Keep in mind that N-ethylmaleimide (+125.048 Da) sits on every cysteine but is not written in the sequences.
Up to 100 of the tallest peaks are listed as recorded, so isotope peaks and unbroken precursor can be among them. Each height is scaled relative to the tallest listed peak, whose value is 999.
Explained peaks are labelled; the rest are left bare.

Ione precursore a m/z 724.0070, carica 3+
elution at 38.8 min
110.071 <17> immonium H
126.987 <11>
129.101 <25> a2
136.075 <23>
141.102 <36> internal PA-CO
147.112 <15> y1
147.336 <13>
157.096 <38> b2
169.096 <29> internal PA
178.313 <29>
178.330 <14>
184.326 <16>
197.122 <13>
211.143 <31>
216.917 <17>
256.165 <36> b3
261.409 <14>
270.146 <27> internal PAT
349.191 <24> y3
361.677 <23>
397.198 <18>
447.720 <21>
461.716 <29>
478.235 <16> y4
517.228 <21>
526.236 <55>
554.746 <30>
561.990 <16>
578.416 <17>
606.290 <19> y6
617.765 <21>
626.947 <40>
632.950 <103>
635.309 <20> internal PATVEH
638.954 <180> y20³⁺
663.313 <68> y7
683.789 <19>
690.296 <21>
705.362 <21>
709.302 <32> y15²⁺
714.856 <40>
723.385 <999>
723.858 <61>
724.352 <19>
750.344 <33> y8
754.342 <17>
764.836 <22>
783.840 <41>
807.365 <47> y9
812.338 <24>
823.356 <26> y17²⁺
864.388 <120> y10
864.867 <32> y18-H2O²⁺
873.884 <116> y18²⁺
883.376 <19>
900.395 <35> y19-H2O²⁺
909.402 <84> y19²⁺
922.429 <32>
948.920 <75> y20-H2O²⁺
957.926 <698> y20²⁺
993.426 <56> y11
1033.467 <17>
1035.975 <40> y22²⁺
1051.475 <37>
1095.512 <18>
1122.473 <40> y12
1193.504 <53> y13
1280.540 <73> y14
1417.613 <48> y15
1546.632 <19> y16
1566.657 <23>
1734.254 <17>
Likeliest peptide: VGVPATVEHSAEEGGSGGAEMAK (0.99)
Modified residues: none | Theoretical neutral mass: 2169.0008 Da | Bond coverage: 20 of 22 | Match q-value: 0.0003

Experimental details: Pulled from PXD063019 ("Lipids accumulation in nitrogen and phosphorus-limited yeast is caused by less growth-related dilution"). Species listed for the study: Yarrowia lipolytica and Rhodotorula toruloides. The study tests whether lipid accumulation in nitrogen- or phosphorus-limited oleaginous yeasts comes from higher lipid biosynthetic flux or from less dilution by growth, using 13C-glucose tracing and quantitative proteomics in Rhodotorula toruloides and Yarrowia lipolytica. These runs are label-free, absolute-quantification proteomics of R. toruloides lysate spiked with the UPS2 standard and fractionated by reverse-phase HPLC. The enzyme used for digestion was trypsin. Fragmentation technique: HCD.